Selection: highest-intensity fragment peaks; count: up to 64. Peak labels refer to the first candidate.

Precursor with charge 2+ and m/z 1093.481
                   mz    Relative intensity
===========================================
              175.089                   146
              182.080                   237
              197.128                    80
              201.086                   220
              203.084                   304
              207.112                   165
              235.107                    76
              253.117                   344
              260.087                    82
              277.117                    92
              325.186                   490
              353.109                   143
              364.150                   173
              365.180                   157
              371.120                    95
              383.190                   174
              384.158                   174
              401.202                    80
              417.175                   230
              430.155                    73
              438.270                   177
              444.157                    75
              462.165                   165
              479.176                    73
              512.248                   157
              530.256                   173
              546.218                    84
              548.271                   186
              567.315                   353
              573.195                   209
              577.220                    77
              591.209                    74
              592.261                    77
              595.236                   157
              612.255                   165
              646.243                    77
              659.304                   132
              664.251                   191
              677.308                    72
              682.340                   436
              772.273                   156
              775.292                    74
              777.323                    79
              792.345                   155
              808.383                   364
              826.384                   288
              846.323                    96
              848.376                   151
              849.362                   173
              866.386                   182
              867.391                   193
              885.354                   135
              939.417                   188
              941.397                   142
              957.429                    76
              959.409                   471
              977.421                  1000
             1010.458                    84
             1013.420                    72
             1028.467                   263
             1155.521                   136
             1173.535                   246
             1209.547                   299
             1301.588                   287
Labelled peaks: b9 at 977.421, internal QPV at 325.186, b9-H2O at 959.409, internal PVQLED at 682.340, internal PVQLE at 567.315, y2 at 253.117, internal MA at 203.084, y11 at 1209.547, b12 at 1301.588, b11 at 1173.535, y1 at 182.080, b2 at 201.086, b5 at 548.271, internal PVQL at 438.270, b4-H2O at 383.190, y3 at 384.158, b5-H2O at 530.256, internal SFE at 364.150, b8 at 849.362, y7 at 772.273, b7 at 792.345, internal MA-CO at 175.089, b11-H2O at 1155.521, y8 at 885.354, b6-H2O at 659.304, internal FE at 277.117, internal DGS at 260.087, internal PV at 197.128, b4 at 401.202, y2-H2O at 235.107, internal SFED at 479.176, internal EDGQ at 430.155, y9 at 1013.420, b6 at 677.308
Best match: EALSFEDGQPVQLEDGSMAY (confidence 0.99)
PTMs: none
Chemical formula: C94H140N22O36S
Theoretical neutral mass: 2184.9521 Da
Share of listed intensity explained: 63%
Cleavages seen: 13 of 19
From protein: Zinc finger protein 76 (ZNF76, P36508)
Location: 52-71
Organism: Homo sapiens
Precursor neutral mass: 2184.947 Da

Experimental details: Sample from Homo sapiens. Ions fragmented via HCD.